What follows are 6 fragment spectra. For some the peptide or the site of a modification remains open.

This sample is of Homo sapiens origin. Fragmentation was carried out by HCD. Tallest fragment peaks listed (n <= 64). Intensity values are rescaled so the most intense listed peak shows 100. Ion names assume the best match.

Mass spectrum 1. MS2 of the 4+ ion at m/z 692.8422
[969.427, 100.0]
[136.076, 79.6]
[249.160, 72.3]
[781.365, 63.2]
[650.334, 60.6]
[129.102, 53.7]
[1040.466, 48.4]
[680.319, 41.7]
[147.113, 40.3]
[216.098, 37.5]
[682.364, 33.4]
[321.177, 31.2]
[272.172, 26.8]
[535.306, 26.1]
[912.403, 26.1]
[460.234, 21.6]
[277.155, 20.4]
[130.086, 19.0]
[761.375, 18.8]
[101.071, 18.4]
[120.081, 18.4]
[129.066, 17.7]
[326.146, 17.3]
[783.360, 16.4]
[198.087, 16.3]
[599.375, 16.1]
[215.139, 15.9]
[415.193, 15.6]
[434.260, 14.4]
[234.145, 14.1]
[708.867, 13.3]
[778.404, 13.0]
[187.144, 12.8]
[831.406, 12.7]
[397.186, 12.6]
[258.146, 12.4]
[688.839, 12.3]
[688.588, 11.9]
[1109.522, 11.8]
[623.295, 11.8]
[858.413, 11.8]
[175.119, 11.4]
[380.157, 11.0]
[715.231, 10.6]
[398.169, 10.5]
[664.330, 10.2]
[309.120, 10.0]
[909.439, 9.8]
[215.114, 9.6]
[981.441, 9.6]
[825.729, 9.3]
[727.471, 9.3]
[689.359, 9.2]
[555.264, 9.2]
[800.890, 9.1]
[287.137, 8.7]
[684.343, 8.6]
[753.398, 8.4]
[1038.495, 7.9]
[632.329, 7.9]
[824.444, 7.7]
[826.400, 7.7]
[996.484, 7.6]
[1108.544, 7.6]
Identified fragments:
m/z 101.07: imm Q
m/z 136.08: imm Y
m/z 175.12: y1
m/z 198.09: internal GAS-H2O
m/z 216.10: internal GAS
m/z 272.17: y2
m/z 287.14: internal ASQ
m/z 460.23: y4
m/z 623.30: y5
m/z 680.32: y6
m/z 688.59: p-NH3(4+)
m/z 688.84: p-NH3(4+)+i
m/z 781.37: y7
m/z 912.40: y8
m/z 969.43: y9
m/z 1040.47: y10
Match: GKNVIGLQM(ox)GTNRGASQAGMTGYGMPR
Confidence: 0.90
Other candidates: n/a
PTMs: oxidation on M9
Organism: Homo sapiens
Precursor neutral mass: 2767.340 Da

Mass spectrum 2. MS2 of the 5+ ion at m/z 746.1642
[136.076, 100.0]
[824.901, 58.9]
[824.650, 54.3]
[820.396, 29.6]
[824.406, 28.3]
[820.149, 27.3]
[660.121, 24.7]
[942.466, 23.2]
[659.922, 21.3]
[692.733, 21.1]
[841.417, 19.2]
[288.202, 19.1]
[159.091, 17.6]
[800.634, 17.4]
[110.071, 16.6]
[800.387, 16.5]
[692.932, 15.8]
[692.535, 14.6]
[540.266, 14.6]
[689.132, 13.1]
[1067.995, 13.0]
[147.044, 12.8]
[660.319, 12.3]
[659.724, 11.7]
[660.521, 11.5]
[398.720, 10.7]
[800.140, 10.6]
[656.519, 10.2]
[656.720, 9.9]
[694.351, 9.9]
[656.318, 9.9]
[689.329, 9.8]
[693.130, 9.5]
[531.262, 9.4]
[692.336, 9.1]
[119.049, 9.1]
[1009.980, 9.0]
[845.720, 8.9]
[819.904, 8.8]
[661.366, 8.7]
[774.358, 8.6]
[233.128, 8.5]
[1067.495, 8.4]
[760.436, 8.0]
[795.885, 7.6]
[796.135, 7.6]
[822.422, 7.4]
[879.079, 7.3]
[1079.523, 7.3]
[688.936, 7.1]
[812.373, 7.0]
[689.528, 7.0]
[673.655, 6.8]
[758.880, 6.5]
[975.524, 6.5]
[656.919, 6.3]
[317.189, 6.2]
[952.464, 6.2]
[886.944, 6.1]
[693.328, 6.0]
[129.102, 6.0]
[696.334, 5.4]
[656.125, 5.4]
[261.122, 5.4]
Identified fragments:
m/z 110.07: imm H
m/z 136.08: imm Y
m/z 159.09: imm W
m/z 288.20: y2
m/z 531.26: y8-H2O(2+)
m/z 540.27: y8(2+)
m/z 656.92: y26(5+)
m/z 673.66: y15(3+)
m/z 689.53: y27(5+)
m/z 693.33: y10-NH3(2+)
m/z 694.35: y5
m/z 822.42: y12(2+)
m/z 841.42: y6
m/z 845.72: y19(3+)
m/z 886.94: y13(2+)
m/z 942.47: y7
m/z 952.46: y14(2+)
m/z 1009.98: y15(2+)
m/z 1067.50: y16(2+)
m/z 1068.00: y16(2+)+i
m/z 1079.52: y8
Match: (ac)-LKYPIEHGIVTNWDDMEKIWHHTFYNELR
Confidence: 0.90
Other candidates: n/a
PTMs: acetylation on the N-terminus
Precursor neutral mass: 3725.785 Da

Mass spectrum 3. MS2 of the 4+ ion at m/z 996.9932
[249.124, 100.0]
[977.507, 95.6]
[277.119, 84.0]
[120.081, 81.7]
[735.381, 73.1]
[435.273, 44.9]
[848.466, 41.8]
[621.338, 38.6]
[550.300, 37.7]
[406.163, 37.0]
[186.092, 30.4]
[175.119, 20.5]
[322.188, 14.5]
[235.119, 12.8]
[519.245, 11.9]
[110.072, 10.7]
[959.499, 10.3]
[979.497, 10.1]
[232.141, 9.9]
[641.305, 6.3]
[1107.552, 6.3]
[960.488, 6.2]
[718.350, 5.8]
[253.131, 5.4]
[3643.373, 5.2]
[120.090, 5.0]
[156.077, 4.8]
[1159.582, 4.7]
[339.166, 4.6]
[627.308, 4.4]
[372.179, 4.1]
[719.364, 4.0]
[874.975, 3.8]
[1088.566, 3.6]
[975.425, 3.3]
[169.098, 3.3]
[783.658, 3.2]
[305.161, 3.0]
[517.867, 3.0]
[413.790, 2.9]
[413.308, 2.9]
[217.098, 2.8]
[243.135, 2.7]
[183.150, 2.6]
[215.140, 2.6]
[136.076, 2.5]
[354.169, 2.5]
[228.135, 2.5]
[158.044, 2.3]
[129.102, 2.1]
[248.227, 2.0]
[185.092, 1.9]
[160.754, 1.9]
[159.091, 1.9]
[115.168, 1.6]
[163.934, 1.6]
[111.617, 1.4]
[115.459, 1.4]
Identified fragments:
m/z 120.08: imm F
m/z 136.08: imm Y
m/z 175.12: y1
m/z 215.14: internal IT
m/z 228.14: internal LN
m/z 243.14: internal IE
m/z 249.12: internal FE-CO
m/z 277.12: internal FE
m/z 305.16: y2-NH3
m/z 322.19: y2
m/z 354.17: internal EEL-H2O
m/z 372.18: internal EEL
m/z 406.16: internal FEE
m/z 435.27: y3
m/z 519.25: internal FEEL
m/z 550.30: y4
m/z 621.34: y5
m/z 627.31: y10(2+)
m/z 718.35: y6-NH3
m/z 735.38: y6
m/z 848.47: y7
m/z 959.50: y8-H2O
m/z 977.51: y8
Match: TQ(deam)ASIEIDSLYEGIDFYTSITRARFEELNADLFR
Confidence: 0.80
Other candidates: TQASIEIDSLYEGIDFYTSITRARFEELNADLFR as its M+1 isotope (confidence 0.10)
Organism: Homo sapiens
Precursor neutral mass: 3983.944 Da

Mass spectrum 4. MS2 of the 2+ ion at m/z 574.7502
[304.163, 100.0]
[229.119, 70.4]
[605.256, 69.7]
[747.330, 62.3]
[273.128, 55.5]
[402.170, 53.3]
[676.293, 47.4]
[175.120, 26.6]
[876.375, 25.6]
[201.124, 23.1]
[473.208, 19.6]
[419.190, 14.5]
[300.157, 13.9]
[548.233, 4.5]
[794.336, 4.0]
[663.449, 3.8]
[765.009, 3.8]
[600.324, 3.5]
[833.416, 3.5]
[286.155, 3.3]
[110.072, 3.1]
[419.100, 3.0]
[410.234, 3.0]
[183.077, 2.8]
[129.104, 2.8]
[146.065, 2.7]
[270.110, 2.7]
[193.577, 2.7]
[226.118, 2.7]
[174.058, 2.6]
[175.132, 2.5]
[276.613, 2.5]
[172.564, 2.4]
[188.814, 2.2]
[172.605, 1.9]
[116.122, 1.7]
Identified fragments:
m/z 146.07: a1
m/z 174.06: b1
m/z 175.12: y1
m/z 201.12: internal VE-CO
m/z 229.12: internal VE
m/z 273.13: b2
m/z 286.16: y2-H2O
m/z 300.16: internal VEA
m/z 304.16: y2
m/z 402.17: b3
m/z 419.19: y3
m/z 473.21: b4
m/z 548.23: y4
m/z 605.26: y5
m/z 676.29: y6
m/z 747.33: y7
m/z 876.38: y8
Match: (ac)-MVEAAGEDER
Confidence: 0.99
Other candidates: n/a
PTMs: acetylation on the N-terminus
Organism: Homo sapiens
Precursor neutral mass: 1147.486 Da

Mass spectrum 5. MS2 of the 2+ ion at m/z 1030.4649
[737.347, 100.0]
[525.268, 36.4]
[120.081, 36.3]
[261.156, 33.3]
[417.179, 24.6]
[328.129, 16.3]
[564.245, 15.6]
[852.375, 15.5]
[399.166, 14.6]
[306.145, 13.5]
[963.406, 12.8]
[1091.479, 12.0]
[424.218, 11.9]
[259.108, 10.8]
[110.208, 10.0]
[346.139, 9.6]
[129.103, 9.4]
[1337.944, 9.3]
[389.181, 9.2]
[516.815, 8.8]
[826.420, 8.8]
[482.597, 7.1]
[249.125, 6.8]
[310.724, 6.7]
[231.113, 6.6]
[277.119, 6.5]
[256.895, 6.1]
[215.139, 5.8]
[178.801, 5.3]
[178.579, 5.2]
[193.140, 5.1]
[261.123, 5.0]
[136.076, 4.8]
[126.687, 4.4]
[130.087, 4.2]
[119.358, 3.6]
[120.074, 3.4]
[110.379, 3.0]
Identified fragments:
m/z 120.08: imm F
m/z 129.10: y1-H2O
m/z 130.09: y1-NH3
m/z 136.08: imm Y
m/z 249.13: a2
m/z 259.11: b2-H2O
m/z 261.16: y2
m/z 277.12: b2
m/z 306.15: internal FSA
m/z 346.14: b3-H2O
m/z 417.18: b4-H2O
m/z 424.22: y3
m/z 525.27: y4
m/z 564.25: b5-H2O
m/z 737.35: y6
m/z 852.38: y7
m/z 963.41: y8-NH3
Match: EFSAFLEQQQDPDTYNK
Confidence: 0.90
Other candidates: n/a
PTMs: none
Organism: Homo sapiens
Precursor neutral mass: 2058.915 Da

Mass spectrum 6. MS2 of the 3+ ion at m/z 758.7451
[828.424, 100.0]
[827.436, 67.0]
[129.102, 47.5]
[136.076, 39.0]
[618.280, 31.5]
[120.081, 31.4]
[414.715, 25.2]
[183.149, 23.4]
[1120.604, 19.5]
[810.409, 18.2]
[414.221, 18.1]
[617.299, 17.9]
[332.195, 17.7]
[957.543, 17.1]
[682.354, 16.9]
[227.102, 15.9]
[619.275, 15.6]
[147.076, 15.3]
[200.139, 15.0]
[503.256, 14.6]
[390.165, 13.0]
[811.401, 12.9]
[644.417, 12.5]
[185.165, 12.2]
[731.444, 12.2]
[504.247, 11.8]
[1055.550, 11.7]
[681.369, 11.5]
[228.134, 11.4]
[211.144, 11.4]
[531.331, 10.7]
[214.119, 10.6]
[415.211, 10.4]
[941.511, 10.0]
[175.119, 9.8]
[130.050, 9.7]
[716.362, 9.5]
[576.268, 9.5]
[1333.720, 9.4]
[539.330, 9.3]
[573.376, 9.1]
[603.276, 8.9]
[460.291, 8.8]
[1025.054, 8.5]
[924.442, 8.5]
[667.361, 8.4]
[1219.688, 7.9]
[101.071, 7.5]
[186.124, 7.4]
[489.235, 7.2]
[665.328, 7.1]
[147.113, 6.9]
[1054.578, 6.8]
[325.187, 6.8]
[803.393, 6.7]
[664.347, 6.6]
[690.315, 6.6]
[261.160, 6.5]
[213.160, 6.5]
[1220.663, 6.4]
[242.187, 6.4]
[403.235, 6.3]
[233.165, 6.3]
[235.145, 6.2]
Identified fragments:
m/z 101.07: imm Q
m/z 120.08: imm F
m/z 130.05: y1-NH3
m/z 136.08: imm Y
m/z 147.08: y1
m/z 183.15: internal LP-CO
m/z 186.12: internal GK
m/z 200.14: internal KA
m/z 211.14: internal LP
m/z 214.12: internal VN
m/z 227.10: internal PE
m/z 228.13: internal NL
m/z 233.17: internal FL-CO
m/z 242.19: b2
m/z 261.16: internal FL
m/z 325.19: internal NLP
m/z 332.20: y3
m/z 390.17: internal PEY
m/z 403.24: internal AFLA
m/z 414.72: y8(2+)
m/z 460.29: b4
m/z 489.24: internal PEYV
m/z 503.26: y5
m/z 573.38: b5
m/z 603.28: internal PEYVN
m/z 618.28: y6
m/z 644.42: b6
m/z 667.36: b12(2+)
m/z 716.36: internal PEYVNL
m/z 731.44: b7
m/z 811.40: y8-NH3
m/z 828.42: y8
m/z 941.51: y9
m/z 957.54: b9
m/z 1055.55: y10
m/z 1120.60: b10
m/z 1219.69: b11
m/z 1333.72: b12
Match: LKAFLASPEYVNLPIN(deam)GNGKQ
Confidence: 0.65
Other candidates: LKAFLASPEYVNLPINGN(deam)GKQ (confidence 0.20); LKAFLASPEYVNLPINGNGKQ as its M+1 isotope (confidence 0.05)
Organism: Homo sapiens
Precursor neutral mass: 2273.213 Da